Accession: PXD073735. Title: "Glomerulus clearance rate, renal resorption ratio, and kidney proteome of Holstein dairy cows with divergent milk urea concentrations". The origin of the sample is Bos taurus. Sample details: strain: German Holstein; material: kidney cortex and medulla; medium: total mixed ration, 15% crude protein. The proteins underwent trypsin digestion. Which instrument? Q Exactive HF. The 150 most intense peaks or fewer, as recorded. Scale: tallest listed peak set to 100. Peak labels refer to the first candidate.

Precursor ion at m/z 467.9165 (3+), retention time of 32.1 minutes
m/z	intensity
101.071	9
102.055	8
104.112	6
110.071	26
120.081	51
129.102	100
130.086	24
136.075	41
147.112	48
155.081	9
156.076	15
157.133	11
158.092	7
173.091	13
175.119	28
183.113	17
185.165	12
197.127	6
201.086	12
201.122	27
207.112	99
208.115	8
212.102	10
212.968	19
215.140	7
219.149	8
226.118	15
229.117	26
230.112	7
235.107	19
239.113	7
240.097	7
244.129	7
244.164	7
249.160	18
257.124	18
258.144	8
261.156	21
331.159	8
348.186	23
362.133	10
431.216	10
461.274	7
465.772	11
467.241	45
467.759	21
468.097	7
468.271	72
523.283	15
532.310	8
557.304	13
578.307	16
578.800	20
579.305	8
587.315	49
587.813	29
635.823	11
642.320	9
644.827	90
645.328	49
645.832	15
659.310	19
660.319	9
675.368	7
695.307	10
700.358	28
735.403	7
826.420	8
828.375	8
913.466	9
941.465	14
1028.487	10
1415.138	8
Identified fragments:
- 101.071: imm Q
- 102.055: imm E
- 129.102: y1-H2O+
- 130.086: y1-NH3+
- 147.112: y1+
- 201.122: a2+
- 229.117: b2+
- 244.129: y2-NH3+
- 258.144: y5-NH3++
- 261.156: y2+
- 331.159: y3-NH3+
- 348.186: y3+
- 461.274: y4+
- 465.772: y8++
- 523.283: y9++
- 532.310: y5+
- 578.307: y10-H2O++
- 578.800: y10-NH3++
- 579.305: y10-NH3++ isotope
- 587.315: y10++
- 587.813: y10++ isotope
- 635.823: y11-H2O++
- 644.827: y11++
- 645.328: y11++ isotope
- 645.832: y11++ 2nd isotope
- 913.466: a8+
- 941.465: b8+
Likeliest peptide: LDQDRIEALSNK (0.99)
Modified residues: none
Precursor error: +1.2 ppm
Neutral mass: 1400.728 Da
Stretches of unproven order: R5-E7